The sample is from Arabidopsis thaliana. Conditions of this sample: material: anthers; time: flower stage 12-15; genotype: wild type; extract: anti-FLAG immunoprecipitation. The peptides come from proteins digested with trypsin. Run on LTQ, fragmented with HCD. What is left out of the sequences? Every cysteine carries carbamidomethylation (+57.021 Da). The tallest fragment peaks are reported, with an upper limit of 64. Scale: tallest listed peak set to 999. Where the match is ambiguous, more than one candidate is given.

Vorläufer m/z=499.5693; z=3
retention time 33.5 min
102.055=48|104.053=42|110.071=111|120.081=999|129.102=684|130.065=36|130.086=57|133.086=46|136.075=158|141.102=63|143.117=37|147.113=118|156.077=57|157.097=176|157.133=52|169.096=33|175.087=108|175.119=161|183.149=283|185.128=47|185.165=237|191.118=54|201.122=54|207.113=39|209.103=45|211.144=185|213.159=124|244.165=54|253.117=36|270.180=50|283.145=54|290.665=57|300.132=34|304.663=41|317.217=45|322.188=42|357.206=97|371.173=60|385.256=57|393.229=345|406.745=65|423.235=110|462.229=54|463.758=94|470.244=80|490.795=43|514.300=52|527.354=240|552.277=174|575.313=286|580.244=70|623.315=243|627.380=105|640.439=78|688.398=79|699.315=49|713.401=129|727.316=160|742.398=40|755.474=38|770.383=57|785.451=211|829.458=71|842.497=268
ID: AHQEGGFFAETFR, 0.99
Precursor mass error: +1.1 ppm
Share of listed intensity explained: 28%
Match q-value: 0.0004
Measured neutral mass: 1495.686 Da
Stretches of unproven order: A1-H2, Q3-G6
Fragment annotation: Imm-F = 120.081, y5 = 623.315, y4 = 552.277, y1 = 175.119, b7 = 727.316, Imm-H = 110.071, y3 = 423.235, b6 = 580.244, y6 = 770.383, Imm-E = 102.055, b2 = 209.103, y2 = 322.188